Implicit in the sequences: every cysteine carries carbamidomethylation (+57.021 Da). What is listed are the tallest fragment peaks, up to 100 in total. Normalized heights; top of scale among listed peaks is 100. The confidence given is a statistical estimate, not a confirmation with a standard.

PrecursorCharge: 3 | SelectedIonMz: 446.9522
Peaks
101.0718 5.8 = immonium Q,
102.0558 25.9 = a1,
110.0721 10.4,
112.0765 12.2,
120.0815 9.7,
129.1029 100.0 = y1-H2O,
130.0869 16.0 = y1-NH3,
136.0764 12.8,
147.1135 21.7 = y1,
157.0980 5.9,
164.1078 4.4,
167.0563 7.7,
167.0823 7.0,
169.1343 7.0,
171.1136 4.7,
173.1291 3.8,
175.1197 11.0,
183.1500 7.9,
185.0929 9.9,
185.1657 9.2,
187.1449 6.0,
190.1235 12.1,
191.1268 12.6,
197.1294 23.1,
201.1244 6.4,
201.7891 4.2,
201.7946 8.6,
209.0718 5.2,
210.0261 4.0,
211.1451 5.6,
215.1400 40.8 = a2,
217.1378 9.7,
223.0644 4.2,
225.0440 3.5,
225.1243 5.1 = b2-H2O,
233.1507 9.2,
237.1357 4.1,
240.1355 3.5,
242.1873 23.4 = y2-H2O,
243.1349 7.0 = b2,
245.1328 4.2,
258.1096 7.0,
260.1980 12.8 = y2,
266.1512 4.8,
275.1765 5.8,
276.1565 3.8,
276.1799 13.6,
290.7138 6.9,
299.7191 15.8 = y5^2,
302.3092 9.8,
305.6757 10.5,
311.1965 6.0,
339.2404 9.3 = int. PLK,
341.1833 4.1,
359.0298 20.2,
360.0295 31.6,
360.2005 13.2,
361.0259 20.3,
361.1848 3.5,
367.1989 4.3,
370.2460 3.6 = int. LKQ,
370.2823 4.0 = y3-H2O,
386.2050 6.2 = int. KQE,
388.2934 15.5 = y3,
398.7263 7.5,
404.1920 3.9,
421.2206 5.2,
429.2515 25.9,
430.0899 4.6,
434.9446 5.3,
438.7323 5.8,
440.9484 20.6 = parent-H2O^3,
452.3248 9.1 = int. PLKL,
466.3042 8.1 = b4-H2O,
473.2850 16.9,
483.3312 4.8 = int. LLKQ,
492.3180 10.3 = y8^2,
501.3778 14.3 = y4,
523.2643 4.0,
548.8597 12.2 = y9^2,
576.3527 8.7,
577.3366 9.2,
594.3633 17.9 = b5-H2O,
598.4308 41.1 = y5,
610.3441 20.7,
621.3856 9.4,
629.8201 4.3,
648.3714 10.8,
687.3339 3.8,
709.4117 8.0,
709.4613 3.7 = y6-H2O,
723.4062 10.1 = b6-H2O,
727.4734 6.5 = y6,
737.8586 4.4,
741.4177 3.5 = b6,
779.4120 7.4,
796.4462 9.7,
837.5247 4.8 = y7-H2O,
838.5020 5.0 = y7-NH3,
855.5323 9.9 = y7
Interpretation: ELLKQEPLKLK
ID confidence: confident
Alternatives: nothing close
Modifications: none
Calculated mass: 1337.8282 Da
Precursor error: +4.9 ppm
Share of listed intensity explained: 46%
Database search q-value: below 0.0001
Protein: NACHT, LRR and PYD domains-containing protein 9 (NLRP9, Q288C4)
Species: Bos taurus
Order not shown by the fragments: E1-L2

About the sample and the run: The sample was prepared from Bos taurus. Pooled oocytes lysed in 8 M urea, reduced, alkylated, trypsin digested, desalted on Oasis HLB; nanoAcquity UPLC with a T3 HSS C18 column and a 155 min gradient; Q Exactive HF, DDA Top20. Sample details: material: in vitro matured oocytes (pool of 200). The proteins underwent trypsin digestion.